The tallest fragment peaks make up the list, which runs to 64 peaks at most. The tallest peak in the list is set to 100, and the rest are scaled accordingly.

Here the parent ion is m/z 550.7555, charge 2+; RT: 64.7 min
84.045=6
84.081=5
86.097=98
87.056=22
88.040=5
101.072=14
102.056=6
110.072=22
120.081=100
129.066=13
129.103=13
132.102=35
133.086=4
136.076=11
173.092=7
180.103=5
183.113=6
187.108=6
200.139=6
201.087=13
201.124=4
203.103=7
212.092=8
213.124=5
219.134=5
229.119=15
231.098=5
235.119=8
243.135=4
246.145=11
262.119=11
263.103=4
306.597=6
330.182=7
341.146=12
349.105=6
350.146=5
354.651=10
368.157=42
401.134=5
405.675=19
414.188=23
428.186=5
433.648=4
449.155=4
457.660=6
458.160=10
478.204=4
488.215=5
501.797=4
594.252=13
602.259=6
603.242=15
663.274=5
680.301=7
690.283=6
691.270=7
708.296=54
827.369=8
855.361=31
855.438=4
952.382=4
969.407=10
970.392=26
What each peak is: 84.05 imm. E-H2O, 86.10 imm. L/I, 87.06 imm. N, 102.06 imm. E, 110.07 imm. H, 120.08 imm. F, 132.10 y1, 203.10 a2, 229.12 y2-NH3, 231.10 b2, 235.12 internal HP, 246.15 y2, 262.12 internal NF, 341.15 internal PEN, 350.15 b3-H2O, 354.65 b6++, 368.16 b3, 428.19 b7++, 478.20 internal HPEN, 488.22 internal PENF, 594.25 b5, 602.26 internal PENFN, 680.30 a6, 690.28 b6-H2O, 691.27 b6-NH3, 708.30 b6, 827.37 a7, 855.36 b7, 952.38 b8-NH3, 969.41 b8
Plausible peptides:
1. TEHPENFNL: 99%
Calculated monoisotopic mass: 1099.4934 Da
Explained intensity: 67%
Bond coverage: 6 of 8
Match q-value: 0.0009
Taxon: Homo sapiens
Neutral mass: 1099.496 Da

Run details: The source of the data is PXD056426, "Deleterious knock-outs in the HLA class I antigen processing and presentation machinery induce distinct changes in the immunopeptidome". Taxonomy: Homo sapiens. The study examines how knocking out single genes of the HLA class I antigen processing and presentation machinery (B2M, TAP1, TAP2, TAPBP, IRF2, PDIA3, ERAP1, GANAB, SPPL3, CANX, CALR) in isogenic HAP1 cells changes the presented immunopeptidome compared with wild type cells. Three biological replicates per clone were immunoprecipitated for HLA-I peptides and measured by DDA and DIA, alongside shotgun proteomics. Conditions of this sample: strain: HAP1; material: cultured cells; extract: HLA class I immunopeptides (W6/32 immunoprecipitation). The peptides under study were measured in the absence of a protease digestion step. Run on Q Exactive HF, fragmented with HCD.